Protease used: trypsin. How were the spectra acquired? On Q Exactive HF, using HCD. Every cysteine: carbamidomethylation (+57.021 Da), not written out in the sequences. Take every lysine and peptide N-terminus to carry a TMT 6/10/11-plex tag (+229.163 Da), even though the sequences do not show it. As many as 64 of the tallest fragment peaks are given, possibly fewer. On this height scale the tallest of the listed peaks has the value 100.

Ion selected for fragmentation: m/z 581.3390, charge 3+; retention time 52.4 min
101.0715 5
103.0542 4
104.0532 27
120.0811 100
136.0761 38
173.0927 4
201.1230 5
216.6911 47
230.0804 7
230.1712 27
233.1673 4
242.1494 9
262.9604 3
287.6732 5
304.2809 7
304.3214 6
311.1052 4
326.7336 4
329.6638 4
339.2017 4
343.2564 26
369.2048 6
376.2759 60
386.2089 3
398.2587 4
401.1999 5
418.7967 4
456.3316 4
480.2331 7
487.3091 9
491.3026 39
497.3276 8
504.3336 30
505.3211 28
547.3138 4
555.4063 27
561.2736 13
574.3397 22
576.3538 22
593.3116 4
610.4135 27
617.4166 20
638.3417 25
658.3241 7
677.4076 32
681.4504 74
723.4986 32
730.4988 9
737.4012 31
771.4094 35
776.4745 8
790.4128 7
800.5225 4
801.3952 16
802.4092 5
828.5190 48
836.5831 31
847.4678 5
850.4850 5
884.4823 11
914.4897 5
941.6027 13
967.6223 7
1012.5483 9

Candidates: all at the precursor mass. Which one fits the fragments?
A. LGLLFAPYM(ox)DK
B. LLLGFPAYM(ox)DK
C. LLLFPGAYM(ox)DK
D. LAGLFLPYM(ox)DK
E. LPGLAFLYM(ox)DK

LPGLAFLYM(ox)DK (E).

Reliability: firm, 99%
Identified fragments: 120.0811 imm. F; 681.4504 b5; 376.2759 y1; 828.5190 b6; 491.3026 y2; 136.0761 imm. Y; 737.4012 y4-CH4SO; 610.4135 b4; 230.1712 intact tag; 104.0532 imm. M; 343.2564 b1; 638.3417 y3; 574.3397 y3-CH4SO; 801.3952 y4; 941.6027 b7; 242.1494 int(GLA); 497.3276 b3; 369.2048 y4-CH4SO(2+); 401.1999 y4(2+); 850.4850 y5-CH4SO; 914.4897 y5; 800.5225 a6; 339.2017 int(PGLA); 311.1052 int(YM(ox))
Probable second peptide in the scan: ILVPALMVTAEK, charge 3, m/z 581.70; its peaks: 505.3211 y2; 555.4063 b3; 576.3538 y3; 677.4076 y4; 723.4986 b5; 776.4745 y5; 836.5831 b6; 967.6223 b7